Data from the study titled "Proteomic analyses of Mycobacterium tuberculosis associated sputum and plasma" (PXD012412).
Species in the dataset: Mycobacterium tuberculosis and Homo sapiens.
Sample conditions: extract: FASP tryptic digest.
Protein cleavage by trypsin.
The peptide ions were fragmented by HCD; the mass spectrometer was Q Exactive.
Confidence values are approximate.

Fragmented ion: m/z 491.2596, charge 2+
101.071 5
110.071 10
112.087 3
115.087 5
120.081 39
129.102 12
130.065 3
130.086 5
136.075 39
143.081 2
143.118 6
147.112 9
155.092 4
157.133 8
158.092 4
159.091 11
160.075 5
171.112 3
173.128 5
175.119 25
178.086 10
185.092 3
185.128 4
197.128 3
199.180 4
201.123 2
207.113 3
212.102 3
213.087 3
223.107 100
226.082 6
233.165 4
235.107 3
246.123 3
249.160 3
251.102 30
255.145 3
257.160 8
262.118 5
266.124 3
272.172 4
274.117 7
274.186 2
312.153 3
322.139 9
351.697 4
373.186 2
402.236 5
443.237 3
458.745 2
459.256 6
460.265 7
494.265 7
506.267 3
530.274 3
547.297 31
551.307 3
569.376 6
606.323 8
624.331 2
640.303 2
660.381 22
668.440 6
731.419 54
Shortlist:
  SYAISWVR (0.99)
PTMs: none
Chemical formula: C46H68N12O12
Calculated monoisotopic mass: 980.5080 Da
Assignments: 112.09: imm R-NH3, 136.08: imm Y, 157.13: int(AI-CO), 158.09: y1-NH3, 159.09: imm W, 173.13: int(IS-CO), 175.12: y1, 185.13: int(AI), 201.12: int(IS), 207.11: int(YA-CO), 223.11: a2, 235.11: int(YA), 246.12: int(SW-CO), 251.10: b2, 257.16: y2-NH3, 274.12: int(SW), 274.19: y2, 322.14: b3, 373.19: int(SWV), 443.24: y3-NH3, 460.27: y3, 530.27: y4-NH3, 547.30: y4, 660.38: y5, 731.42: y6